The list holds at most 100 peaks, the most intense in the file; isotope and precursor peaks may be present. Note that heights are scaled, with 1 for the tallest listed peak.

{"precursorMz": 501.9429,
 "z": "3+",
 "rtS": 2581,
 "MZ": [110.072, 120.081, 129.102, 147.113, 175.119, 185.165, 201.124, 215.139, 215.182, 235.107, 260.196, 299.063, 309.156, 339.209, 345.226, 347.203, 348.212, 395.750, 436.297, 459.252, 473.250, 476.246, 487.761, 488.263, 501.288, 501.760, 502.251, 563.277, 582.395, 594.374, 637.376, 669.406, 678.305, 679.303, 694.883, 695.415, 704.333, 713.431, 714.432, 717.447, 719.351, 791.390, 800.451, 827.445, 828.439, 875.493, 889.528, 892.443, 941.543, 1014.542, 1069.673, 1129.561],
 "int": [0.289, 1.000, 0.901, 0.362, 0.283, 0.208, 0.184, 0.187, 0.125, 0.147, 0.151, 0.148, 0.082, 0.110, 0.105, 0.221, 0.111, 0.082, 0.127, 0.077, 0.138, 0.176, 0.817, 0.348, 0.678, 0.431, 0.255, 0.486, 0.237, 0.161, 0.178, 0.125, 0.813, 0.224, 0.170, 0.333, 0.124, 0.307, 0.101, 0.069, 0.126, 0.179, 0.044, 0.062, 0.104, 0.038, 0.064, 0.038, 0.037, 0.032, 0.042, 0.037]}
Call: LRGLATTLDSETAR
Match probability: 0.99
Runners-up: -
Mods: none | Elemental formula: C62H110N20O23 | Calculated mass: 1502.8053 Da | Precursor error: +1.1 ppm | Residues whose order the peaks leave open: L1-T6, T12-A13
Peak identities:
- y1 +R, 175.119
- y3 +TA, 347.203
- y4 +E, 476.246
- y5 +S, 563.277
- y6 +D, 678.305
- y7 +L, 791.390
- y8 +T, 892.443
- b7, 713.431
- b9 +LD, 941.543
- b6-H2O, 594.374
- b7-H2O, 695.415
- b7-H2O 2+, 348.212
- y6 M+1, 679.303
- b7 M+1, 714.432

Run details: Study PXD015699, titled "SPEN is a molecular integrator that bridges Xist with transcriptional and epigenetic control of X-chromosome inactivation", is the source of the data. The sample originates from Mus musculus. Conditions of this sample: material: nuclear extract; extract: GFP-trap immunoprecipitate. enzyme=trypsin. For these measurements the instrument was Q Exactive HF-X and fragmentation was done by HCD.